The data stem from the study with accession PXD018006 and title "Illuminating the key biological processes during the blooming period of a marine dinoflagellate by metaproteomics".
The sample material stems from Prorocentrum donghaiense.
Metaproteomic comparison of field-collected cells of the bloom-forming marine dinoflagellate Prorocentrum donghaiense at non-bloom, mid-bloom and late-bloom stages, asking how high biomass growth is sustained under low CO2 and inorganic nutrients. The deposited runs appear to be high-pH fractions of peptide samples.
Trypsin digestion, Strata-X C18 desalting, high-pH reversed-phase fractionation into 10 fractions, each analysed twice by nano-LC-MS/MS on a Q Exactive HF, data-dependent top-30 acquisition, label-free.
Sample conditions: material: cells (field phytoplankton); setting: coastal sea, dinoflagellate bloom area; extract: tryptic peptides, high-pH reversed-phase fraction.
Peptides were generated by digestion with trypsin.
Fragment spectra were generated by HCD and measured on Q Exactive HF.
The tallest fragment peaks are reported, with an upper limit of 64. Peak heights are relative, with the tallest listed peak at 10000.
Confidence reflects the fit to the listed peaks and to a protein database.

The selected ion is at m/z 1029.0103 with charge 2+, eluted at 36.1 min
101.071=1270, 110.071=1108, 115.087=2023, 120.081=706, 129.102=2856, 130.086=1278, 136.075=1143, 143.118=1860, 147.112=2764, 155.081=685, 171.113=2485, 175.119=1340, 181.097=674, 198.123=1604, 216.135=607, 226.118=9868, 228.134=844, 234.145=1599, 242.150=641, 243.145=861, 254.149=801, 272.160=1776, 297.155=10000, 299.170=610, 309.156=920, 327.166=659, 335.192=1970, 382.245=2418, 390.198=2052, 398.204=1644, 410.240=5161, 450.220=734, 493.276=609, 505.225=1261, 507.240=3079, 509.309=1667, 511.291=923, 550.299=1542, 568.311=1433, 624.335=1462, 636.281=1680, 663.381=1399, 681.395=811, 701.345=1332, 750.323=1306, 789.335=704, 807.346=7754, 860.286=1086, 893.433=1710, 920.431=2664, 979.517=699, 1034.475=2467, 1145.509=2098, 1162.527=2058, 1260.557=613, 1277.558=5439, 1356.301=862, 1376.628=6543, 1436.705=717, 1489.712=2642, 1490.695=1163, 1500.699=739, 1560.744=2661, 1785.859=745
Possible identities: {"GLTPQAIVDQNIGNEGDTSK": "99%"}
Mods: none | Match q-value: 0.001 | From protein: 3-methyl-2-oxobutanoate dehydrogenase (2-methylpropanoyl-transferring) (PCOR1329_LOCUS2803, A0ABN9PKY0) | Neutral mass: 2056.006 Da
Marked peaks: 147.11 [y1], 234.15 [y2], 335.19 [y3], 450.22 [y4], 507.24 [y5], 636.28 [y6], 750.32 [y7], 807.35 [y8], 920.43 [y9], 1034.48 [y10], 1162.53 [y11], 1277.56 [y12], 1376.63 [y13], 1489.71 [y14], 1560.74 [y15], 1785.86 [y17], 893.43 [y17++], 171.11 [b2], 272.16 [b3], 568.31 [b6], 681.40 [b7], 129.10 [y1-H2O], 130.09 [y1-NH3], 216.14 [y2-H2O], 789.34 [y8-H2O], 1145.51 [y11-NH3], 254.15 [b3-H2O], 550.30 [b6-H2O], 663.38 [b7-H2O], 143.12 [a2], 198.12 [int. PQ-CO], 226.12 [int. PQ], 228.13 [int. NI], 297.16 [int. PQA], 309.16 [int. TPQ-H2O], 327.17 [int. TPQ], 398.20 [int. TPQA], 410.24 [int. PQAI], 509.31 [int. PQAIV], 624.34 [int. PQAIVD], 101.07 [imm Q]